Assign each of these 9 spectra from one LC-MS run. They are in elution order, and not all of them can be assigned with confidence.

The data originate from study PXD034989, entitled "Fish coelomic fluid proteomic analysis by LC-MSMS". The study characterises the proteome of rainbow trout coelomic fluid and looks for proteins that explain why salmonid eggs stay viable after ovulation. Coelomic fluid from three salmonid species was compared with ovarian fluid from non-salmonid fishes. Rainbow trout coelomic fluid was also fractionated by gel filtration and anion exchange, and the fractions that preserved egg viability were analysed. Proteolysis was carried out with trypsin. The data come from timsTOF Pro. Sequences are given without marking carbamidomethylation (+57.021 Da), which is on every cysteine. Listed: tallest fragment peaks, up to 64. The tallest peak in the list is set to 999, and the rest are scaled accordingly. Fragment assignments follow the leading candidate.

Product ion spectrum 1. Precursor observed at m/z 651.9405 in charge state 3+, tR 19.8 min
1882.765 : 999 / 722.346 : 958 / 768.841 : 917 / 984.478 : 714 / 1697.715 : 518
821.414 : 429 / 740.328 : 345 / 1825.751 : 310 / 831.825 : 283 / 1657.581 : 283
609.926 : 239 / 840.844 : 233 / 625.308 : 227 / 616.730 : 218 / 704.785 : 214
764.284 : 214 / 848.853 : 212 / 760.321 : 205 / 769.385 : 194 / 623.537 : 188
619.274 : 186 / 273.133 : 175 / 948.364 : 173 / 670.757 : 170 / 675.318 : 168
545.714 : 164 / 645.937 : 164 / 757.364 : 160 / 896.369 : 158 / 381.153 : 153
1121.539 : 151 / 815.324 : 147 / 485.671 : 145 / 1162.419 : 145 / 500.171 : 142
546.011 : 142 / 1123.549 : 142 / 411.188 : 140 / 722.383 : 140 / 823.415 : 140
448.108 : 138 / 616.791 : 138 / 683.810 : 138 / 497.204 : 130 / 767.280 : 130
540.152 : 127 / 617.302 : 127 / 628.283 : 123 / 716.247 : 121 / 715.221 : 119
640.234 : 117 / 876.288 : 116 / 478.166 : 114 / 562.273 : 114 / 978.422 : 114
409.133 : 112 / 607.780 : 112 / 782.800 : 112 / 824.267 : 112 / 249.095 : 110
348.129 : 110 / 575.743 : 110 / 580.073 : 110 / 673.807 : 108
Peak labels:
  722.346 y6
  821.414 y7 +V
  984.478 y8 +Y
  1121.539 y9 +H
  625.308 y10++ +Q
  740.328 y12++ +DD
  768.841 y13++ +G
  848.853 y14++ +C
  1825.751 y15 +E
  1882.765 y16 +G
  485.671 b9++
  616.730 b11++ +YV
  617.302 y5-H2O
  616.791 y10-NH3++
  673.807 y11-H2O++
  760.321 y13-NH3++
  645.937 precursor-H2O+++
  381.153 int. DQH
  448.108 int. CGDD
Candidates, best first:
* AGECGDDQHYVSTCQVK	secure
Mods: only the fixed ones
Bonds covered: 10 of 16
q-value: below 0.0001

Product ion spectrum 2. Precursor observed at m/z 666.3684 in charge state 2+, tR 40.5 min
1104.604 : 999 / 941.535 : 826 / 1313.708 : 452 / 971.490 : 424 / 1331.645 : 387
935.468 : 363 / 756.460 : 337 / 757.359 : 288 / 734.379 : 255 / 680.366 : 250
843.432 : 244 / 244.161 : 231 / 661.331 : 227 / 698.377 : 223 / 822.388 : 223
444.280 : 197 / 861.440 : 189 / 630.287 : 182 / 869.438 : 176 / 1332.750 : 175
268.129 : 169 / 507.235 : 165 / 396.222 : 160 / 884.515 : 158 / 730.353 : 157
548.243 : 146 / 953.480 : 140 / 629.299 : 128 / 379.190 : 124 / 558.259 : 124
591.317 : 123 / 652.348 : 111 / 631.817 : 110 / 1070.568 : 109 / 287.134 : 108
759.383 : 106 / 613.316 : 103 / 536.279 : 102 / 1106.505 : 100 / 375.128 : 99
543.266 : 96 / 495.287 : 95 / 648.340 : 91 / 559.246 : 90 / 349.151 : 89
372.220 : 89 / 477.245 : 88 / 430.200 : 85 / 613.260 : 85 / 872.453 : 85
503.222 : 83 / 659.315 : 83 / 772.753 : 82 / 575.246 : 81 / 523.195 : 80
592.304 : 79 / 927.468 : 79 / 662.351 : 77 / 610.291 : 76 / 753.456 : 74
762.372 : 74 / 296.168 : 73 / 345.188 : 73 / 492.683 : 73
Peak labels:
  244.161 y2 +KP
  444.280 y4 +TV
  756.460 y7 +AQL
  884.515 y8 +Q
  941.535 y9 +G
  1104.604 y10 +Y
  430.200 b4-H2O
  558.259 b5-H2O
  559.246 b5-NH3
  629.299 b6-H2O
  630.287 b6-NH3
  757.359 b7-H2O
  971.490 b9-H2O
  1070.568 b10-H2O
  349.151 int. YGQ
Candidates, best first:
* QVYGQAQLTVKP	secure
Mods: none
Bonds covered: 6 of 11
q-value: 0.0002

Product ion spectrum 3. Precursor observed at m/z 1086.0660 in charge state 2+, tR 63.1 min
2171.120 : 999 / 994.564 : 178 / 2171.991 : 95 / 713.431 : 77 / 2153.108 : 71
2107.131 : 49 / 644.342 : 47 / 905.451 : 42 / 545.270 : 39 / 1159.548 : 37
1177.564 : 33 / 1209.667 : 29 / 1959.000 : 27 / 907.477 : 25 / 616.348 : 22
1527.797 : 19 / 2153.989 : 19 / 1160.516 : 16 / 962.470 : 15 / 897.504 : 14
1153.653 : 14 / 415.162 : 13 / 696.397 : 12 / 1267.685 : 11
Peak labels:
  713.431 y6
  897.504 y8 +PS
  994.564 y9 +P
  1209.667 y12 +GSA
  1527.797 y16
  1959.000 y20
  545.270 b5
  644.342 b6 +V
  905.451 b9 +GGF
  962.470 b10 +G
  1177.564 b13 +GSA
  696.397 y6-NH3
  1159.548 b13-H2O
  616.348 a6
  2171.120 precursor
Candidates, best first:
* LVM(ox)GQVGGFGGSAPPSPIQTVR	probable
Mods: oxidation on M3
Bonds covered: 8 of 21
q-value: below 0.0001

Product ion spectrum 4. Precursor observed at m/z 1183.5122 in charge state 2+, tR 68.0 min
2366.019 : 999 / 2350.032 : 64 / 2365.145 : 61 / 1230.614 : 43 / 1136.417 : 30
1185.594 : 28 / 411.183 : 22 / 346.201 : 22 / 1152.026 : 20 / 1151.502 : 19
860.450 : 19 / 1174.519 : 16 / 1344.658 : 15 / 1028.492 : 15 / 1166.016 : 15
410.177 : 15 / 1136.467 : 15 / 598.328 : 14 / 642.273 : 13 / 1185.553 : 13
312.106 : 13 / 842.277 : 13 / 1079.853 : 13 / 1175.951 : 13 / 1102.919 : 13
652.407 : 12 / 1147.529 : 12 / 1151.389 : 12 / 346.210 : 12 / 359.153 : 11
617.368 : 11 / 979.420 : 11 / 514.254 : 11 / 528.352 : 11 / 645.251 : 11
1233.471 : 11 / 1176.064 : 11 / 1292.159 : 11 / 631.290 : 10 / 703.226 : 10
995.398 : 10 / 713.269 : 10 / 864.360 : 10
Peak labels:
  346.210 y3 +AQK
  617.368 y6 +LSA
  860.450 y8 +EN
  1230.614 y11 +PSW
  1344.658 y12 +N
  410.177 b3 +M(ox)YV
  642.273 b5 +TM
  1136.417 b9
  1233.471 b10 +P
  1174.519 precursor-H2O++
  2366.019 precursor
Candidates, best first:
* M(ox)YVTMCGYNPSWENLSAAQK	probable
* MYVTM(ox)CGYNPSWENLSAAQK	outside chance
Localization is not certain.
Mods: oxidation on M1
Bonds covered: 8 of 19
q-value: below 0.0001

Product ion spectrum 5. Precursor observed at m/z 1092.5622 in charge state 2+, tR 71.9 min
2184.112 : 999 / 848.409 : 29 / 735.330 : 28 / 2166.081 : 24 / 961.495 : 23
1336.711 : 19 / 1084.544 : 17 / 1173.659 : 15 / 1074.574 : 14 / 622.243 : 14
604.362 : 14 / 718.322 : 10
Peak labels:
  604.362 y5
  961.495 y8 +NQD
  1074.574 y9 +L
  1173.659 y10 +V
  1336.711 y11 +Y
  622.243 b6
  735.330 b7 +L
  848.409 b8 +I
  2184.112 precursor
Candidates, best first:
* SGGEYQLIYVLNQDTIKDK	probable
Mods: none
Bonds covered: 7 of 18
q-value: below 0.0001

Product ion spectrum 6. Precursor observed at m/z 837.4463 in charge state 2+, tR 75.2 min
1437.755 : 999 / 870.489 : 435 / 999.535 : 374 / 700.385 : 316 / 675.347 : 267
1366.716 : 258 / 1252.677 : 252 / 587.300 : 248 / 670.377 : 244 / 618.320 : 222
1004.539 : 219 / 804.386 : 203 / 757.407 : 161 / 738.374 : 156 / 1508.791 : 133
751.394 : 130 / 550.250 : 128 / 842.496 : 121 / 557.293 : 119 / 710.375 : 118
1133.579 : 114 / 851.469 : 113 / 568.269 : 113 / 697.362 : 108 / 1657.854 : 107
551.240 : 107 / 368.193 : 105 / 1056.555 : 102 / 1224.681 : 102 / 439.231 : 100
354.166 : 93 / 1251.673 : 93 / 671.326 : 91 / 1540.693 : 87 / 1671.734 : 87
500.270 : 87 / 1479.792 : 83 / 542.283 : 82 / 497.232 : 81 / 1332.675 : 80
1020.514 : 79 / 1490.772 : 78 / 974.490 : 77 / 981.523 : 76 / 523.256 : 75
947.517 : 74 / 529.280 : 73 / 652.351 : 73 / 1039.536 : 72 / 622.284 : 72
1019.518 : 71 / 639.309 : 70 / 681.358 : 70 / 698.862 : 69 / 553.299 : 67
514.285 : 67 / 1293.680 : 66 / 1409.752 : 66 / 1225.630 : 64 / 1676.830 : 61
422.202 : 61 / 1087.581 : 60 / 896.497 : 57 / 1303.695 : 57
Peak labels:
  618.320 y8
  675.347 y9 +G
  804.386 y10 +E
  974.490 y12 +GL
  700.385 b7
  757.407 b8 +G
  870.489 b9 +L
  999.535 b10 +E
  1056.555 b11 +G
  529.280 y7-H2O
  981.523 b10-H2O
  842.496 a9
Candidates, best first:
* LTGISEVGLEGAAGSGAGK	probable
Mods: none
Bonds covered: 5 of 18
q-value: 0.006

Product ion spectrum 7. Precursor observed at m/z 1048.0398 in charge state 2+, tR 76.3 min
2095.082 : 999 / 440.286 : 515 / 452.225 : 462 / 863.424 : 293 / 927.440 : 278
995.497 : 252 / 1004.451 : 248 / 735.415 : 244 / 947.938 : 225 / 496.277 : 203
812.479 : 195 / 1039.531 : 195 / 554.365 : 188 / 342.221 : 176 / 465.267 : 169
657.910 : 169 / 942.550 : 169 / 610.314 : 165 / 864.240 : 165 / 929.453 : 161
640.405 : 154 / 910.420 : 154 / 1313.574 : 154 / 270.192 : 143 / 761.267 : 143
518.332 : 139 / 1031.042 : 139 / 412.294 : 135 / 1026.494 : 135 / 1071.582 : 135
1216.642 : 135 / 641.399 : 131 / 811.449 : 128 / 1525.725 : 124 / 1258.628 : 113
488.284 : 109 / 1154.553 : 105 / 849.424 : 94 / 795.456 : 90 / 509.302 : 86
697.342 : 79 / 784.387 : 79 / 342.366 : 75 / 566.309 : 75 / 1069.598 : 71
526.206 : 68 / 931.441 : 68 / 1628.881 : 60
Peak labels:
  452.225 y3 +NYR
  927.440 y7
  1026.494 y8 +V
  1154.553 y9 +Q
  440.286 b4
  640.405 b6 +IS
  1069.598 b10
  910.420 y7-NH3
  1525.725 y13-NH3
  412.294 a4
  1039.531 precursor-NH3++
  2095.082 precursor
Candidates, best first:
* LINVISAETQVTNM(ox)INYR	probable
Mods: oxidation on M14
Bonds covered: 6 of 17
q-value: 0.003

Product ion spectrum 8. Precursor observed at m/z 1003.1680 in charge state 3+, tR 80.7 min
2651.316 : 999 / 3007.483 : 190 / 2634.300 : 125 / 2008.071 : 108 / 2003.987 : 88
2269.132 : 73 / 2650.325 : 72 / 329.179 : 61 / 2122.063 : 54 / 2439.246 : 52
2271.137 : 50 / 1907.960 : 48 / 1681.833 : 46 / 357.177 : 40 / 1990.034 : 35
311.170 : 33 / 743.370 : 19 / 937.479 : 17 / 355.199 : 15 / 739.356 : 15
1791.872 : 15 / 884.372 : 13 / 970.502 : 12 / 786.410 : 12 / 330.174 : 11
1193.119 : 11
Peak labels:
  1681.833 y17
  2122.063 y21
  2269.132 y22 +F
  2439.246 y24 +GL
  2651.316 y26 +PD
  357.177 b4
  739.356 b8
  1791.872 y18-H2O
  1990.034 y20-H2O
  329.179 a4
  3007.483 precursor
Candidates, best first:
* EAGVPDGLFNVVQGGAETGTLLCNHPGVAK	uncertain

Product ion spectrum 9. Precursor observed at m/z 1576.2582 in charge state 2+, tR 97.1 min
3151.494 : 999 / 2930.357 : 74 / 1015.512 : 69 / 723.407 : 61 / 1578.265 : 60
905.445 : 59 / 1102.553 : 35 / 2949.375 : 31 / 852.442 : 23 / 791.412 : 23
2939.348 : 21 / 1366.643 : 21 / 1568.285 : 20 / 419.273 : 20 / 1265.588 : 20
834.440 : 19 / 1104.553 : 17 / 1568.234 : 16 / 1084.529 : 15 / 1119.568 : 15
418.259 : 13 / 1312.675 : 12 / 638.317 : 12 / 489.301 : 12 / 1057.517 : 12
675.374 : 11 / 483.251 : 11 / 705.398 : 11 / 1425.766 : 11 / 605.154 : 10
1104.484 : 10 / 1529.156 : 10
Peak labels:
  418.259 y4
  489.301 y5 +A
  675.374 y6 +W
  905.445 y8 +DD
  1119.568 y10 +TI
  2939.348 y25
  723.407 b6
  852.442 b7 +E
  1015.512 b8 +Y
  1102.553 b9 +S
  1312.675 b11 +PL
  1425.766 b12 +L
  705.398 b6-H2O
  834.440 b7-H2O
  1084.529 b9-H2O
  2930.357 b25-H2O
  3151.494 precursor
Candidates, best first:
* IVYTFVEYSPLLDSCNMTIDDWATIGK	probable
Mods: only the fixed ones
Bonds covered: 12 of 26
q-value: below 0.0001